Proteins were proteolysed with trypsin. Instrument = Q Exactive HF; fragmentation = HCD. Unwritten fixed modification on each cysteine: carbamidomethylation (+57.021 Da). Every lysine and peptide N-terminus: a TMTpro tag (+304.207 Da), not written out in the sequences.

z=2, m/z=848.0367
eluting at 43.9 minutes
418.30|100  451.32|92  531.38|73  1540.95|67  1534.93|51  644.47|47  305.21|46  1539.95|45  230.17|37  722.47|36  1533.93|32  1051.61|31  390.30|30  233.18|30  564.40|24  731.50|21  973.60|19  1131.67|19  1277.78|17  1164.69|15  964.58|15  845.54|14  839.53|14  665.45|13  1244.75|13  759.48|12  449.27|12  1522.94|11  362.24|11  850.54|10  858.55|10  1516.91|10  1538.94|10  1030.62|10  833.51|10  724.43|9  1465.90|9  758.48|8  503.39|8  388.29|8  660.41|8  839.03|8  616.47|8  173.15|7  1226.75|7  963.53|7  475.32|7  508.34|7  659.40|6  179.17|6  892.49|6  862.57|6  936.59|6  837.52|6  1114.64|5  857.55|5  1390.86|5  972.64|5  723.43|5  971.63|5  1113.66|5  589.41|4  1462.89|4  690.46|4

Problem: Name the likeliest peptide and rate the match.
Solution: LLLSNQGTIK 0.99

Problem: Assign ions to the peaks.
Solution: 305.21 is whole tag, 390.30 is a1, 418.30 is b1, 451.32 is y1, 503.39 is a2, 531.38 is b2, 564.40 is y2, 616.47 is a3, 644.47 is b3, 665.45 is y3, 722.47 is y4, 731.50 is b4, 833.51 is y5-NH3, 839.03 is parent-H2O++, 839.53 is parent-NH3++, 845.54 is b5, 850.54 is y5, 964.58 is y6, 973.60 is b6, 1030.62 is b7, 1051.61 is y7, 1113.66 is b8-H2O, 1114.64 is b8-NH3, 1131.67 is b8, 1164.69 is y8, 1226.75 is b9-H2O, 1244.75 is b9, 1277.78 is y9

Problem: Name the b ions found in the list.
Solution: b1, b2, b3, b4, b5, b6, b7, b8 and b9.

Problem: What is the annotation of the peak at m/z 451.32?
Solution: The peak at m/z 451.32 is y1: the last residue (K), charge 1+.

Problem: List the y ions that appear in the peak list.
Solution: y1, y2, y3, y4, y5, y6, y7, y8 and y9.

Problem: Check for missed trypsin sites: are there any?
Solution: The peptide contains none.